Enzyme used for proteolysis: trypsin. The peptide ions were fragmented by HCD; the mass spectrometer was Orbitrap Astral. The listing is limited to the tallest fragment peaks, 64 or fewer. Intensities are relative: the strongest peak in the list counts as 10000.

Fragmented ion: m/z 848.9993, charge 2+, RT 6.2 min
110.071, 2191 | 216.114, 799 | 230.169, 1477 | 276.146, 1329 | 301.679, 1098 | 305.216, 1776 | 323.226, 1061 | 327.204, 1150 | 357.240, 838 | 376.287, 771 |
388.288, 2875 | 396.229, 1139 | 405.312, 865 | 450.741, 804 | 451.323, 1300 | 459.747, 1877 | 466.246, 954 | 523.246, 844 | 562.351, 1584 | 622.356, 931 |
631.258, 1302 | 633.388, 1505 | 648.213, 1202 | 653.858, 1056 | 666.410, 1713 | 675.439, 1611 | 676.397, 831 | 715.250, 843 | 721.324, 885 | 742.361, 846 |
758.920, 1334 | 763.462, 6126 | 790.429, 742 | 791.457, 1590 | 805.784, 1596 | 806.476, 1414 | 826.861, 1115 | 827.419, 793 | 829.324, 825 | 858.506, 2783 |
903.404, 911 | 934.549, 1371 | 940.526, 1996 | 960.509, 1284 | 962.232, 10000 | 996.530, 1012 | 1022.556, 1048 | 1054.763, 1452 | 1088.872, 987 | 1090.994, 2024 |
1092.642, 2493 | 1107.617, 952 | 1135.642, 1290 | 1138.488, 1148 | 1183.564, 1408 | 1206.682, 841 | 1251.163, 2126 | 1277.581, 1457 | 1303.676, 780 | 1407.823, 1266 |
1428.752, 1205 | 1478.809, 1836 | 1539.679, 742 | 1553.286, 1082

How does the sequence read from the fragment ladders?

Precursor at m/z 848.9993 and 2+, hence neutral mass 1695.984 Da.

y series, read from the C-terminus, beginning at water plus a proton (19.018):
y1 451.323: +432.305 = K(+304.21)
y3 666.410: +215.087 = a mass that would fit N + T, or Q + S
y4 763.462: +97.052 = P
y6 1022.556: +259.094 = a mass that would fit C(+57.02) + V, or M + Q
y7 1135.642: +113.086 = L/I
y8 1206.682: +71.040 = A
Last y ion to MH+: 490.31 = a mass that would fit S + V, after taking off the terminal +304.21

b series | from N-terminus | start H+ (1.007):
b? 562.351: +561.344 = a mass that would fit R + T, after taking off the terminal +304.21
b? 675.439: +113.088 = L/I
b? 806.476: +131.037 = M

Between the cleavages of b 806.476 and y 763.462, by the precursor mass: 128.06 = Q

That gives (490.31 Da)ALMQP(215.087 Da)K(+304.21); these steps do not settle the rest. L = Leu or Ile.

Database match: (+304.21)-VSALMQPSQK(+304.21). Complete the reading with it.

(+304.21)-VS accounts for the 490.31 gap (calc. 490.308).
SQ accounts for the 215.087 gap (calc. 215.091).
The whole peptide comes to 1695.984 Da, against 1695.984 measured.

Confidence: 99%
Assigned peaks: y(1) (451.323), y(3) (666.410), y(4) (763.462), y(6) (1022.556), y(7) (1135.642), y(8) (1206.682), b(3) (562.351), b(4) (675.439), b(5) (806.476), a(1) (376.287), cleaved tag (305.216)